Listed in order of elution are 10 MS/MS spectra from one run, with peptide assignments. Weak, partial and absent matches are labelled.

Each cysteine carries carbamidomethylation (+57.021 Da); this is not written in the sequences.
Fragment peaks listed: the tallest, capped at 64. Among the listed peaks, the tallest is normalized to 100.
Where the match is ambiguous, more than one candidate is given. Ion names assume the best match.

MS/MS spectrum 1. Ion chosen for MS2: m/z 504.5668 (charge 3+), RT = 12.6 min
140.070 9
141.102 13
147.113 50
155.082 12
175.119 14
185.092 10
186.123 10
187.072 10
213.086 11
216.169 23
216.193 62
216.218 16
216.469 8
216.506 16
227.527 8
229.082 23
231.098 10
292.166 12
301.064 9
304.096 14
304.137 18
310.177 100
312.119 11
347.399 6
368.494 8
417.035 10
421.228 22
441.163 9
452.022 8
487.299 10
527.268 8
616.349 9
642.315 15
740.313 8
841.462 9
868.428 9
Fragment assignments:
* 310.18 = y2+
* 147.11 = y1+
* 229.08 = b2+
* 304.14 = y5-H2O++
* 642.32 = y11++
* 292.17 = y2-H2O+
* 213.09 = int ET-H2O
* 312.12 = b3-H2O+
* 231.10 = int ET
* 187.07 = int EG
* 186.12 = int GK
* 441.16 = b4-H2O+
* 527.27 = y9++
* 740.31 = y6+
Possible sequences:
1) [Acetyl]-GETEGKKDEADYK	0.85
Bonds covered: 5 of 12 | From protein: Dynein axonemal light chain 4 (DNAL4, Q32KN5)

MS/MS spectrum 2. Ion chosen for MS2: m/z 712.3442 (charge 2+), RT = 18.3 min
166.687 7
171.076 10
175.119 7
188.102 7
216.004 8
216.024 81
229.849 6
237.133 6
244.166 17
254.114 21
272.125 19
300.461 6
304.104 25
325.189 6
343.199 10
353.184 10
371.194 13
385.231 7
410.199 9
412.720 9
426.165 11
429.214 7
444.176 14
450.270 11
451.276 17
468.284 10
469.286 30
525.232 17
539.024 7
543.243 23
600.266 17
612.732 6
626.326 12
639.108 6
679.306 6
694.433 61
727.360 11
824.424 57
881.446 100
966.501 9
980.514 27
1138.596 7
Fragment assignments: none made
Possible sequences: unidentified

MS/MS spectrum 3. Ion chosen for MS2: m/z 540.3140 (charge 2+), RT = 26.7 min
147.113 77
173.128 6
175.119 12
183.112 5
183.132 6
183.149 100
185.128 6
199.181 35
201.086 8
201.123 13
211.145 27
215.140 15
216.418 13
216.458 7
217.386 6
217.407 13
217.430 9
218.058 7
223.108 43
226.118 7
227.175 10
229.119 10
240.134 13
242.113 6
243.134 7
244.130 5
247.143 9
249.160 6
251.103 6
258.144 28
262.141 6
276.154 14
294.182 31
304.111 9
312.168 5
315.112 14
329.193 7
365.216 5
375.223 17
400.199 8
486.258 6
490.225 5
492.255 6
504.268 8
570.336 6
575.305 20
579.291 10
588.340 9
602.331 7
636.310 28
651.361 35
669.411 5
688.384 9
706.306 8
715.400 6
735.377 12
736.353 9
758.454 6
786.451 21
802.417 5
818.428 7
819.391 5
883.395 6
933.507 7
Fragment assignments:
* 147.11 = y1+
* 294.18 = y2+
* 786.45 = b8+
* 933.51 = b9+
* 602.33 = b6+
* 715.40 = b7+
* 758.45 = a8+
* 365.22 = y3+
Possible sequences:
1) RISGTSIAFK	0.45

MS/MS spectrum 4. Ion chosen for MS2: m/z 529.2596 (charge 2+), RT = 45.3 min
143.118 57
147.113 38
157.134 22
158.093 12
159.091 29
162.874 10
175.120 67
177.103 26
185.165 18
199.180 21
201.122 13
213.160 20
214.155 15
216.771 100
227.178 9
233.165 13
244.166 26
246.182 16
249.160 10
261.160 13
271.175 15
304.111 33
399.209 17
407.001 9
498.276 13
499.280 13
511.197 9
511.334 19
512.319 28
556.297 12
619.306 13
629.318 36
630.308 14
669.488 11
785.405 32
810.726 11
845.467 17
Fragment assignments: none made
Possible sequences: not identified

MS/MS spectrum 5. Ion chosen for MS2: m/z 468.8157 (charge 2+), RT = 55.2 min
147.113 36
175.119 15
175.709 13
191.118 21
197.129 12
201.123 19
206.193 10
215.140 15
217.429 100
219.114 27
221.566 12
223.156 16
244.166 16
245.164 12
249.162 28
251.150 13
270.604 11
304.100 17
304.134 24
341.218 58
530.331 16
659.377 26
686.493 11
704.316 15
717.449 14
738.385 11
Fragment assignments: none made
Possible sequences: unassigned

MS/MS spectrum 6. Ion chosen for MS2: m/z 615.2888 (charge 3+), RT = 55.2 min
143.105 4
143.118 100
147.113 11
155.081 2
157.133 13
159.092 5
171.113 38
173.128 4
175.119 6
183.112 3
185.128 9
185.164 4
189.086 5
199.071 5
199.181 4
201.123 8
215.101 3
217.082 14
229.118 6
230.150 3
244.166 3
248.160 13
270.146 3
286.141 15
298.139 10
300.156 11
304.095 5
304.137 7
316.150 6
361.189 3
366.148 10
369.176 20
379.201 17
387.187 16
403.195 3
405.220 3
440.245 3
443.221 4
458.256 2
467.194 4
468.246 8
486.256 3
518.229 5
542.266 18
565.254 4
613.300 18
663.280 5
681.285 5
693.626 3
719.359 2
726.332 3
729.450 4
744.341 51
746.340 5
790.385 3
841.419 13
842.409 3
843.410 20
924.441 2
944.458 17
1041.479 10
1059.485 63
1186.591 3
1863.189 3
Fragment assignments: none made
Possible sequences: not identified
Some peaks fit a peptide that may have been co-isolated: AVDTVMAYMTK [z=2] - y1+ 147.11, b2+ 171.11, y2+ 248.16, b3+ 286.14, y3+ 379.20, b4+ 387.19, b5+ 486.26, y4+ 542.27, y5+ 613.30, y6+ 744.34, y7+ 843.41, y8+ 944.46, y9+ 1059.49

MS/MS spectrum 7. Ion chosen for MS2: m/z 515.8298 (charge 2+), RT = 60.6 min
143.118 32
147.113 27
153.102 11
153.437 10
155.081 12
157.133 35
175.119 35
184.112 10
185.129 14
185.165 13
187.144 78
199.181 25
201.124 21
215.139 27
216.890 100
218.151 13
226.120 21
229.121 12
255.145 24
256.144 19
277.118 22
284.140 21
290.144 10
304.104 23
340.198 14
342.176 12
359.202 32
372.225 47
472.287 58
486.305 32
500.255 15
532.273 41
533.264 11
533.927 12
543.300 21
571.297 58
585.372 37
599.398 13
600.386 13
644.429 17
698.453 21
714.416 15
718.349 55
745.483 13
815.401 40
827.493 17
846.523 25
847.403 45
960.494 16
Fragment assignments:
* 157.13 = a2+
* 147.11 = y1+
* 846.52 = y8+
* 644.43 = y6+
* 185.13 = b2+
* 745.48 = y7+
Possible sequences:
1) ALTTITALVK	0.60

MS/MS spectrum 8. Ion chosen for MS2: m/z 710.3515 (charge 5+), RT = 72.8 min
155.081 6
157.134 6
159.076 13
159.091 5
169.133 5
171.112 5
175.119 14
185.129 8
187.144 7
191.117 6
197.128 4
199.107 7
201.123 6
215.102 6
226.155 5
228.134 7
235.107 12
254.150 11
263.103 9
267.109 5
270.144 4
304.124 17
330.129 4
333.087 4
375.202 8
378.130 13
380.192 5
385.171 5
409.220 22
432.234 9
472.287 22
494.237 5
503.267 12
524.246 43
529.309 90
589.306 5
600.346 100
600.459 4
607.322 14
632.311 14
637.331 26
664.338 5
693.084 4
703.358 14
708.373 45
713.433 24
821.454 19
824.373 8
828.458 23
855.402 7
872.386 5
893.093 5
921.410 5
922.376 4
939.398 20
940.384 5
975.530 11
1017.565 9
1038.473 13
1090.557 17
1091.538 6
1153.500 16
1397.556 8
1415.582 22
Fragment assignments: none made
Possible sequences: none found
Some peaks fit a peptide that may have been co-isolated: EHINLGCDVDFDIAGPSIR [z=3] - y1+ 175.12, b2+ 267.11, b3+ 380.19, y4+ 472.29, b4+ 494.24, y5+ 529.31, y6+ 600.35, b5+ 607.32, b6+ 664.34, y7+ 713.43, b7+ 824.37, y8+ 828.46, b8+ 939.40, y9+ 975.53, b9+ 1038.47, y10+ 1090.56, b10+ 1153.50, b12+ 1415.58

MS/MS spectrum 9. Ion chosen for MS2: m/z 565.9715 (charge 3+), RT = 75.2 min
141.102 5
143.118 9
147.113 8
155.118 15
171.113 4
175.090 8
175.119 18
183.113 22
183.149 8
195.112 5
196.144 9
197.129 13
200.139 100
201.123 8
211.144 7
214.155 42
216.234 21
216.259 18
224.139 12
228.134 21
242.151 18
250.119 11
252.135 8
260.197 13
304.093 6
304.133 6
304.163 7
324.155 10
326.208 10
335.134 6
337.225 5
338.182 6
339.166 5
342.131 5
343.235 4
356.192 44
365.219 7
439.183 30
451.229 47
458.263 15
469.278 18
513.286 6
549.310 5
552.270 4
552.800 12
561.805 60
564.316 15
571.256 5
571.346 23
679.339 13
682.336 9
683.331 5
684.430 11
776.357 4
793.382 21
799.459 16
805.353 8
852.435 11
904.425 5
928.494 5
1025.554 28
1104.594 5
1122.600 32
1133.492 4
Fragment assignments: none made
Possible sequences: not identified

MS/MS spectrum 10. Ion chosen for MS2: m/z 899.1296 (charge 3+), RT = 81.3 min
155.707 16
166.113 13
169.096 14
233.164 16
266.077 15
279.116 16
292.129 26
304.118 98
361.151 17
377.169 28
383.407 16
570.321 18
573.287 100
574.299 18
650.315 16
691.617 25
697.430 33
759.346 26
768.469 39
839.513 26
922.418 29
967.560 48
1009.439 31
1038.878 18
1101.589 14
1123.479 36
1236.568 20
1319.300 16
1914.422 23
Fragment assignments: none made
Possible sequences: not identified

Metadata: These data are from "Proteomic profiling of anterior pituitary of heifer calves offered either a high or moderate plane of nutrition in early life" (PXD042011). Organism(s): Bos taurus. The study asks how an enhanced plane of nutrition in early life affects the anterior pituitary proteome of heifer calves. Calves were fed a high or moderate plane of nutrition from 3 to 21 weeks of age. Anterior pituitary tissue was then harvested for label-free proteomics. Frozen pituitary tissue was bead-homogenised and the protein extracted, then digested with the PreOmics iST kit. Label-free LC-MS/MS used an M-Class UPLC coupled to a Q Exactive HF-X in random order. Proteins were quantified with MaxQuant. Sample conditions: material: anterior pituitary; treatment: high plane of nutrition; time: 21 weeks of age. The protease here was trypsin. How were the ions fragmented? By HCD.